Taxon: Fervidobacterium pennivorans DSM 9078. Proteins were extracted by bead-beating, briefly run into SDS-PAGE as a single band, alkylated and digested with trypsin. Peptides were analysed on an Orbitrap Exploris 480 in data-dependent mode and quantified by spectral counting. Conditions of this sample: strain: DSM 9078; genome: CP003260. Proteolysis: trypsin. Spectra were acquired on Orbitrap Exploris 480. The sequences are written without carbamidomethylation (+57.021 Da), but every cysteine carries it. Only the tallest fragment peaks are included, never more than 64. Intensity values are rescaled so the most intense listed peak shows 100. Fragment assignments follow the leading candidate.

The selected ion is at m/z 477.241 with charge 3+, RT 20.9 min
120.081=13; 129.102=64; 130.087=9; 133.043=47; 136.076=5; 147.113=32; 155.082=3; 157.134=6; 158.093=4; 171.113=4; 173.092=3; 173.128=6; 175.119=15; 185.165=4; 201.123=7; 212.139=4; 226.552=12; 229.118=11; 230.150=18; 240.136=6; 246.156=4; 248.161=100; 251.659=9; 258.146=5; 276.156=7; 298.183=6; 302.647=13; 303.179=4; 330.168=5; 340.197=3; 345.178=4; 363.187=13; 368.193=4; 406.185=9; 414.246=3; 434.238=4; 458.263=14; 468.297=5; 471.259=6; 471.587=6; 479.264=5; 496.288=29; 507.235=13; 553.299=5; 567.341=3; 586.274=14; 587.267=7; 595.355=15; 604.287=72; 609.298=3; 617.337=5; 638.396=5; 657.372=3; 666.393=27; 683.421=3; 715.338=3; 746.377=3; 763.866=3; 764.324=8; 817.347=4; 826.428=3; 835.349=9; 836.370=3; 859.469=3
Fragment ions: 175.12 y1+, 246.16 y2+, 406.19 y3+, 507.24 y4+, 604.29 y5+, 302.65 y5++, 764.32 y6+, 835.35 y7+, 496.29 b5+, 595.36 b6+, 298.18 b6++, 666.39 b7+, 826.43 b8+, 158.09 y1-NH3+, 586.27 y5-H2O+, 817.35 y7-H2O+, 479.26 b5-NH3+, 240.14 b5-NH3++, 638.40 a7+, 368.19 int. GPNV, 133.04 imm(C(cam))
Proposed peptide: KGPNVVACPTCAR (confident, 99%)
Elemental formula: C58H100N20O18S2 | Explained intensity: 41% | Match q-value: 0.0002 | Protein match: 4-hydroxy-3-methylbut-2-en-1-yl diphosphate synthase (flavodoxin) (ispG, H9UCY4) | Species: Fervidobacterium pennivorans